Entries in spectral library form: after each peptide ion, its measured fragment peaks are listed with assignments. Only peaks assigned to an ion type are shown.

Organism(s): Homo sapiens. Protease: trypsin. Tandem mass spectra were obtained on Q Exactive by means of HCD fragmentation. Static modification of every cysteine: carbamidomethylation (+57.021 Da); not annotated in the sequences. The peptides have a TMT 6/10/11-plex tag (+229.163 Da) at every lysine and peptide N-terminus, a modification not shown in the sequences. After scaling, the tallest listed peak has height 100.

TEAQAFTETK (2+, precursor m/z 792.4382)
230.170 100 whole tag
303.223 6 a1
331.217 18 b1
376.275 35 y1
432.267 7 a2
460.260 35 b2
477.324 28 y2
531.298 33 b3
606.366 10 y3
631.363 11 a4
659.357 43 b4
702.396 9 a5
707.416 20 y4
730.393 21 b5
849.466 6 a6
854.480 28 y5
877.463 8 b6
925.519 10 y6
1107.558 10 b8
1124.616 6 y8
Confidence: firm, 99%

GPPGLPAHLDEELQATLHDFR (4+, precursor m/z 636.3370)
120.081 8 immonium F
175.119 13 y1
181.108 4 internal AH-CO
209.103 4 internal AH
223.155 6 internal HL-CO
229.118 5 internal LD
230.170 14 whole tag
245.077 8 internal DE
251.150 12 internal HL
253.093 14 internal HD
287.192 18 b1
287.640 15 y4++
305.161 5 y2-NH3
306.156 7 internal PAH
322.188 100 y2
366.178 8 internal HLD
374.120 6 internal DEE
384.245 8 b2
437.214 16 y3
478.780 21 b8++
487.204 4 internal LDEE
495.220 4 internal HLDE
510.323 6 a4
534.267 7 internal PAHLD
535.321 5 b9++
535.823 6 b9++ 13C
538.319 54 b4
557.246 4 y4-NH3
574.274 25 y4
592.835 23 b10++
623.409 38 a5
651.403 62 b5
657.357 22 b11++
663.308 6 internal PAHLDE
687.352 12 y5
721.878 32 b12++
778.421 6 b13++
788.405 22 y6
791.499 10 a7
819.493 40 b7
859.443 24 y7
970.477 6 y8-NH3
987.505 9 y8
1100.587 3 y9
1473.703 4 y12
Confidence: firm, 99%

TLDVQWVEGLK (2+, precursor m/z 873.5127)
159.092 12 immonium W
201.123 4 internal LD-CO
229.119 7 internal LD
230.171 100 whole tag
303.224 11 a1
331.218 26 b1
359.250 3 y1-NH3
376.276 58 y1
414.215 3 internal VQW
416.309 4 a2
444.302 12 b2
489.361 11 y2
546.382 37 y3
559.330 89 b3
630.399 3 a4
657.417 6 y4-H2O
658.397 18 b4
675.424 28 y4
758.466 7 a5
774.494 20 y5
786.458 37 b5
944.541 7 a6
960.574 15 y6
972.536 21 b6
1071.609 16 b7
1088.632 9 y7
1187.703 11 y8
1200.639 8 b8
1257.673 10 b9
Confidence: firm, 99%

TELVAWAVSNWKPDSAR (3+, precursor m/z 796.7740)
158.092 6 y1-NH3
159.092 65 immonium W
175.119 39 y1
230.170 84 whole tag
258.124 13 internal AW
300.119 6 internal PDS
303.223 8 a1
329.162 7 internal AWA
331.218 17 b1
333.188 100 y3
432.266 10 a2
460.261 66 b2
528.243 10 y5-NH3
544.807 10 y7++
545.269 43 y5
545.349 14 a3
573.345 61 b3
601.825 6 y8++
644.419 7 a4
645.344 6 y9++
672.414 65 b4
730.394 6 y11++
743.451 93 b5
791.105 10 prec-NH3+++
823.433 8 y12++
858.951 12 y13++
901.530 8 a6
902.528 13 y6
922.529 6 b12++
923.033 8 b12++ 13C
929.530 20 b6
1000.569 28 b7
1028.572 8 b14++
1029.072 14 b14++ 13C
1088.607 10 y7
1099.634 10 b8
1272.663 6 y9-NH3
1289.682 22 y9
1388.751 12 y10
1459.781 11 y11
1460.785 13 y11 13C
1645.865 10 y12
1716.904 8 y13
1717.895 10 y13 13C
Confidence: firm, 99%